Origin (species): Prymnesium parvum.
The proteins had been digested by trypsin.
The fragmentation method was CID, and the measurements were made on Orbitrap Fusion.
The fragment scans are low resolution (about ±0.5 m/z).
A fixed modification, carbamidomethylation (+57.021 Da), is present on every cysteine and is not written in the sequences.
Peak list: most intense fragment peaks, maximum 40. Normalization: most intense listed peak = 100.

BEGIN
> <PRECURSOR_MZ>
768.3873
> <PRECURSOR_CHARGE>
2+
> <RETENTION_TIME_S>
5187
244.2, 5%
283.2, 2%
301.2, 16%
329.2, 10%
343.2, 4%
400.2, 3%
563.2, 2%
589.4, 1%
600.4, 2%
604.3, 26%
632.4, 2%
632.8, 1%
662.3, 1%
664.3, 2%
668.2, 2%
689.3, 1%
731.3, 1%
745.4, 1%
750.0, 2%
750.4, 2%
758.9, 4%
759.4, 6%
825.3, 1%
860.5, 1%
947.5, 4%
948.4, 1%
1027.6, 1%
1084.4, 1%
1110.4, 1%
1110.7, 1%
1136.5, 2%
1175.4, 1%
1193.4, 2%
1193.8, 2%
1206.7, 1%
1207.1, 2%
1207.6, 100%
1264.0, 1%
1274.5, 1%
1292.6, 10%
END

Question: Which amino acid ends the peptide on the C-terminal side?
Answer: Lysine, symbol K.

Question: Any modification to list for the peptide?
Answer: Negative.

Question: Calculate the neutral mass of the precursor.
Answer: Take the m/z, subtract 1.00728, multiply what remains by 2, and you get 1534.760 Da.

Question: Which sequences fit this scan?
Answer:
1. ASGIPYSEMSIGVPK: 99%

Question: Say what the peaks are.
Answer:
y11	1207.6
y11^2	604.3
a4	301.2
b4	329.2
b13	1292.6
p-H2O^2	759.4
y2	244.2
y9	947.5
y3	343.2
y4	400.2
b11	1136.5
y6	600.4
b12	1193.4
y9 M+1	948.4

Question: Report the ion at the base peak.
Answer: The identity of the m/z 1207.6 peak is y11: the last 11 residues (PYSEMSIGVPK), charge 1+.